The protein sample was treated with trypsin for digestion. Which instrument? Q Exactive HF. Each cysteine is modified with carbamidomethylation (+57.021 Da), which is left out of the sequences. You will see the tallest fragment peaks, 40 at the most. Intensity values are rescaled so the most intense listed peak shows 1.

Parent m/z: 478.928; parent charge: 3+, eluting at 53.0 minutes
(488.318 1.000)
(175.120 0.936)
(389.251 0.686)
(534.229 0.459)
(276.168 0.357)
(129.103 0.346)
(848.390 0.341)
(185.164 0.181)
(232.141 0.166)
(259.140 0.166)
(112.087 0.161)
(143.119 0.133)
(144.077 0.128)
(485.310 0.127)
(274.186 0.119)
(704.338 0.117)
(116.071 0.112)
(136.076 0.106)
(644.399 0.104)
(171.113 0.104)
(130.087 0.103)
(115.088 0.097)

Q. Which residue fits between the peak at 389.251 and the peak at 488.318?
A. Observed 99.067, residue mass 99.068, matched to valine (V).

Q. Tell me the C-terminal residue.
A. Arginine, symbol R.

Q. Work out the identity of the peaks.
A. y1 +R at 175.120, y2 +T at 276.168, y3 +I at 389.251, y4 +V at 488.318, y6 +GV at 644.399, b4 at 534.229, b6 +LG at 704.338, b8 +SG at 848.390, y2-NH3 at 259.140, b2-NH3²⁺ at 144.077, int(LG-CO) at 143.119, int(LG) at 171.113, R-NH3 immonium at 112.087

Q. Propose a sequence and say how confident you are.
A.
1) FRDDLGSGVVITR, 0.99